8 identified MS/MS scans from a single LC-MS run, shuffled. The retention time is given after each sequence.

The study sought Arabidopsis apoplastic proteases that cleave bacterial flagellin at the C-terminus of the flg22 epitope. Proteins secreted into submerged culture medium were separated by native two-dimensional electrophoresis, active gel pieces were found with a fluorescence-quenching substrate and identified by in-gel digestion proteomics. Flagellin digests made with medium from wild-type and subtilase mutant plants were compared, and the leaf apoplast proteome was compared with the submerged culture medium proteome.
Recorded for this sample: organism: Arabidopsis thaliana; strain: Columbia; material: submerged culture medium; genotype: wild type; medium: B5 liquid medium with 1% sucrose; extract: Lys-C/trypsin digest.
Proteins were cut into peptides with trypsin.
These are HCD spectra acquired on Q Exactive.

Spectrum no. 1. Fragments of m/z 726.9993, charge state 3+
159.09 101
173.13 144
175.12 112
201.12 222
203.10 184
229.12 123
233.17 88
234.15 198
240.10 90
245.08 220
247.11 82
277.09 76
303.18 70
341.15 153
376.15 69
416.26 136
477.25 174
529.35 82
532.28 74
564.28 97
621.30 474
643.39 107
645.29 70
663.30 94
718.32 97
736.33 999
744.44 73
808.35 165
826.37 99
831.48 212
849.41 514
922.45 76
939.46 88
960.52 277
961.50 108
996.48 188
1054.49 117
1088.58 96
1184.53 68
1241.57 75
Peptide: TVVM(+15.99)ESYIDEFIDGSGWSK
Certainty: 99%
Ions assigned: 159.09 -> imm(W) | 173.13 -> a2 | 201.12 -> b2 | 229.12 -> int ID | 234.15 -> y2 | 245.08 -> int DE | 247.11 -> int VM(+15.99) | 277.09 -> int M(+15.99)E | 376.15 -> int VM(+15.99)E | 477.25 -> y4 | 564.28 -> y5 | 621.30 -> y6 | 645.29 -> b6-18 | 663.30 -> b6 | 718.32 -> y7-18 | 736.33 -> y7 | 808.35 -> b7-18 | 826.37 -> b7 | 849.41 -> y8 | 939.46 -> b8 | 996.48 -> y9 | 1054.49 -> b9
RT (min): 74.6

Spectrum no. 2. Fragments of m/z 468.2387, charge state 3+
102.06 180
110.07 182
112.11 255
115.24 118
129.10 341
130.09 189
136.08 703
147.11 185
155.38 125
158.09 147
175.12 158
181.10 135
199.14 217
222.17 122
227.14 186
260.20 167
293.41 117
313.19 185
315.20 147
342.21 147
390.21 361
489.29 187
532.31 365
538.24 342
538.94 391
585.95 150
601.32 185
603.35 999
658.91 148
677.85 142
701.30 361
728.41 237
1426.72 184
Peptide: NSHAQYVAGNTLK
Certainty: 99%
Ions assigned: 110.07 -> imm(H) | 129.10 -> y1-18 | 130.09 -> y1-17 | 136.08 -> imm(Y) | 147.11 -> y1 | 260.20 -> y2 | 532.31 -> y5 | 538.24 -> b5 | 601.32 -> y11^2 | 603.35 -> y6 | 701.30 -> b6
RT (min): 16.9

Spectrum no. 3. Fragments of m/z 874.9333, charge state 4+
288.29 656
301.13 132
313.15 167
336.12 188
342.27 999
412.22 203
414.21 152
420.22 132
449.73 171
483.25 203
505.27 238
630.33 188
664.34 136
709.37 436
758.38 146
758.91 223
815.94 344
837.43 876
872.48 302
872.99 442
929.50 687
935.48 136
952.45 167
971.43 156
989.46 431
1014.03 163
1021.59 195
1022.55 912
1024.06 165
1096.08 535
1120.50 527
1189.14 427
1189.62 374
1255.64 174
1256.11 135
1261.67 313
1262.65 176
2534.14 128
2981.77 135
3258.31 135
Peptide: SPQVAFQC(+57.02)AMWFWNLNVRPVLDQGFGATTR
Certainty: 98%
Ions assigned: 301.13 -> int WN | 313.15 -> b3 | 412.22 -> b4 | 483.25 -> b5 | 505.27 -> y5 | 630.33 -> b6 | 709.37 -> y7 | 758.38 -> b7 | 758.91 -> y14^2 | 815.94 -> y15^2 | 837.43 -> y8 | 872.48 -> y16^2 | 929.50 -> y17^2 | 952.45 -> y9 | 971.43 -> b9-18 | 989.46 -> b9 | 1014.03 -> y18-17^2 | 1022.55 -> y18^2 | 1096.08 -> y19^2 | 1120.50 -> b10 | 1189.14 -> y20^2 | 1261.67 -> y12
RT (min): 97.9

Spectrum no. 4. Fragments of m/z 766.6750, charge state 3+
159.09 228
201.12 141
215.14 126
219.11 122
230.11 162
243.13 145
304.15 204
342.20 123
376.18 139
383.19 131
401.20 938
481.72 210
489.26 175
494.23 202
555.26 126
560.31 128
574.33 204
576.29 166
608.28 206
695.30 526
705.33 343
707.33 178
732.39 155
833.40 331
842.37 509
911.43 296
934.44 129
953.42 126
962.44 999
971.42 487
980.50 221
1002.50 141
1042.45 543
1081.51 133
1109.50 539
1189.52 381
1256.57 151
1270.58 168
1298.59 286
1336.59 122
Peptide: RFAGGSEQEFFAEFSNSMEK
Certainty: 99%
Ions assigned: 219.11 -> int FA | 481.72 -> b9^2 | 489.26 -> b5 | 494.23 -> y4 | 555.26 -> b10^2 | 576.29 -> b6 | 608.28 -> y5 | 695.30 -> y6 | 705.33 -> b7 | 833.40 -> b8 | 842.37 -> y7 | 934.44 -> a9 | 962.44 -> b9 | 971.42 -> y8 | 1042.45 -> y9 | 1081.51 -> a10 | 1109.50 -> b10 | 1189.52 -> y10 | 1256.57 -> b11 | 1336.59 -> y11
Probably co-isolated: TQQSNGTLSLDTATFTAALNDK/3 at m/z 766.38, with 230.11 -> b2 | 376.18 -> y3 | 560.31 -> y5 | 732.39 -> y7 | 980.50 -> y9
RT (min): 63.2

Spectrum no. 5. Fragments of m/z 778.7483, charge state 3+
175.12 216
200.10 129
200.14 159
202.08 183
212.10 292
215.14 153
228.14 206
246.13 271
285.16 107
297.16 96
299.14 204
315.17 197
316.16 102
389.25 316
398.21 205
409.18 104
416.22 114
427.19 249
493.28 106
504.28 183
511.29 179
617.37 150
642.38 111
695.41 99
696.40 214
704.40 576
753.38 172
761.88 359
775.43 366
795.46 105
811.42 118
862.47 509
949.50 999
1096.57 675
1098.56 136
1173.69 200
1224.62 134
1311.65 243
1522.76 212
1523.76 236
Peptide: NSLTLLAVPNSQFSSASLDLTR
Certainty: 99%
Ions assigned: 175.12 -> y1 | 202.08 -> b2 | 212.10 -> int PN | 215.14 -> int LT | 297.16 -> b3-18 | 299.14 -> int PNS | 315.17 -> b3 | 389.25 -> y3 | 398.21 -> b4-18 | 416.22 -> b4 | 427.19 -> int PNSQ | 504.28 -> y4 | 511.29 -> b5-18 | 617.37 -> y5 | 642.38 -> b6 | 695.41 -> b7-18 | 696.40 -> b7-17 | 704.40 -> y6 | 753.38 -> y14-17^2 | 761.88 -> y14^2 | 775.43 -> y7 | 795.46 -> b8-17 | 811.42 -> y15^2 | 862.47 -> y8 | 949.50 -> y9 | 1096.57 -> y10 | 1224.62 -> y11 | 1311.65 -> y12 | 1522.76 -> y14 | 1523.76 -> y14 isotope
RT (min): 71.0

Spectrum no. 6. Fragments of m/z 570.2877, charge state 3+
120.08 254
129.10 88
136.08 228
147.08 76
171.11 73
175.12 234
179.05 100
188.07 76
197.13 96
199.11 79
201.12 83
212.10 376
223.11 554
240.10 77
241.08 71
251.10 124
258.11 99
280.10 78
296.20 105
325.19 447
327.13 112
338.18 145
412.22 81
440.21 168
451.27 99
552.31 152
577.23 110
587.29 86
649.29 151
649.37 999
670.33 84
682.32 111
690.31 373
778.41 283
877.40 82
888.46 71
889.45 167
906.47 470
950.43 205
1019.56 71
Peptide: SYDPNLIQEPTIYR
Certainty: 99%
Ions assigned: 136.08 -> imm(Y) | 171.11 -> int PT-28 | 175.12 -> y1 | 199.11 -> int PT | 212.10 -> int PN | 223.11 -> a2 | 240.10 -> int QE-18 | 251.10 -> b2 | 258.11 -> int QE | 325.19 -> y5^2 | 327.13 -> int DPN | 338.18 -> y2 | 440.21 -> int DPNL | 451.27 -> y3 | 552.31 -> y4 | 577.23 -> b5 | 649.37 -> y5 | 690.31 -> b6 | 778.41 -> y6 | 888.46 -> y7-18 | 906.47 -> y7 | 1019.56 -> y8
RT (min): 49.7

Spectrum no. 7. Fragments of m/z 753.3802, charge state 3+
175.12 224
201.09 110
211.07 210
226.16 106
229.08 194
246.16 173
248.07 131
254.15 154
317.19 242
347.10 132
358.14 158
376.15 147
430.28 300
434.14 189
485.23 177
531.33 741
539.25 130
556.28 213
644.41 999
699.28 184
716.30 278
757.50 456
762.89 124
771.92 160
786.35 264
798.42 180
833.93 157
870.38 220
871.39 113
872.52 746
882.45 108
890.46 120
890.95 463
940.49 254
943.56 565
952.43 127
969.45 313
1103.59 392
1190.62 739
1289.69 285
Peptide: AAVENAC(+57.02)PGVVSC(+57.02)ADILTLAAR
Certainty: 99%
Ions assigned: 175.12 -> y1 | 246.16 -> y2 | 248.07 -> int SC(+57.02) | 254.15 -> int PGV | 317.19 -> y3 | 347.10 -> int C(+57.02)AD | 430.28 -> y4 | 434.14 -> int SC(+57.02)AD | 531.33 -> y5 | 539.25 -> b6-17 | 556.28 -> b6 | 644.41 -> y6 | 699.28 -> b7-17 | 716.30 -> b7 | 757.50 -> y7 | 771.92 -> y15^2 | 870.38 -> b9 | 872.52 -> y8 | 943.56 -> y9 | 952.43 -> b10-17 | 969.45 -> b10 | 1103.59 -> y10 | 1190.62 -> y11 | 1289.69 -> y12
RT (min): 64.2

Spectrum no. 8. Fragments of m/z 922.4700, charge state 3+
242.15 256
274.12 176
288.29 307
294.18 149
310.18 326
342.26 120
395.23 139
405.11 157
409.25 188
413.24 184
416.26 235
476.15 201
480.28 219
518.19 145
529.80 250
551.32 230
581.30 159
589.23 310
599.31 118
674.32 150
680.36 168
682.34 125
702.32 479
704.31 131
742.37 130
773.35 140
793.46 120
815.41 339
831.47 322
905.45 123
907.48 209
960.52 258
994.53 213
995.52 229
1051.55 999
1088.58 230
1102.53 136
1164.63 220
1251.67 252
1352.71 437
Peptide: LC(+57.02)EDALIATDPTITSLGSNLEAAVYK
Certainty: 99%
Ions assigned: 242.15 -> int AAV | 274.12 -> b2 | 310.18 -> y2 | 405.11 -> int C(+57.02)ED | 409.25 -> y3 | 413.24 -> int DALI | 476.15 -> int C(+57.02)EDA | 480.28 -> y4 | 518.19 -> b4 | 551.32 -> y5 | 589.23 -> b5 | 674.32 -> a6 | 680.36 -> y6 | 702.32 -> b6 | 793.46 -> y7 | 815.41 -> b7 | 907.48 -> y8 | 994.53 -> y9 | 995.52 -> y9 isotope | 1051.55 -> y10 | 1102.53 -> b10 | 1164.63 -> y11 | 1251.67 -> y12 | 1352.71 -> y13
RT (min): 77.4